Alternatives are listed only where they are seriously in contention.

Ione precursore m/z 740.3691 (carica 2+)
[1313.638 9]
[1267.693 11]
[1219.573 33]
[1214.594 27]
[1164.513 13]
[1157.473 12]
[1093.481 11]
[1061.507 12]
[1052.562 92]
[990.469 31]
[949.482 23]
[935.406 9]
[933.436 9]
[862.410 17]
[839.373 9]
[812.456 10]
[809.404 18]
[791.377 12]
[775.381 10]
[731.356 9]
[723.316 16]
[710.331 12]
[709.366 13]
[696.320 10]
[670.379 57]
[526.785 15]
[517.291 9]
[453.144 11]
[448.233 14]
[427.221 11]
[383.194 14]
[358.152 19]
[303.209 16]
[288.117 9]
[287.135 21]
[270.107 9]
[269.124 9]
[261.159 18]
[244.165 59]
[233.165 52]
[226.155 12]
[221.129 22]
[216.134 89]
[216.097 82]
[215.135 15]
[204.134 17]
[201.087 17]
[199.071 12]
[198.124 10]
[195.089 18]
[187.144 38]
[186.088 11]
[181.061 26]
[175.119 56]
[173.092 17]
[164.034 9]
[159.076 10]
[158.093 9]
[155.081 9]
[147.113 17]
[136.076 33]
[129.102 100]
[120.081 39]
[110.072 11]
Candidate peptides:
1) FIGTAGAANSTMNPK	firm
Mods: none | Matched intensity: 30% | Bonds covered: 8 of 14 | Measured neutral mass: 1478.724 Da | Order taken from the database: F1-I2, G3-T4, N9-N13
Explained peaks:
- 120.081: immonium F
- 129.102: y1-H2O
- 147.113: y1
- 226.155: y2-H2O
- 233.165: a2
- 244.165: y2
- 261.159: b2
- 287.135: internal-GTAG
- 731.356: parent-H2O++
- 791.377: y7
- 862.410: y8
- 933.436: y9
- 990.469: y10
- 1061.507: y11
- 1219.573: y13

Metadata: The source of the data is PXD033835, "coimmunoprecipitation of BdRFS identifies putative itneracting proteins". Sampled organism(s): Brachypodium distachyon. Sample details: material: leaf; health: healthy; extract: co-immunoprecipitation eluate, in-gel trypsin digest. The peptides result from digestion with trypsin. Instrument | Q Exactive HF. Processing: isotope clusters collapsed and converted to charge 1; other peaks left as measured.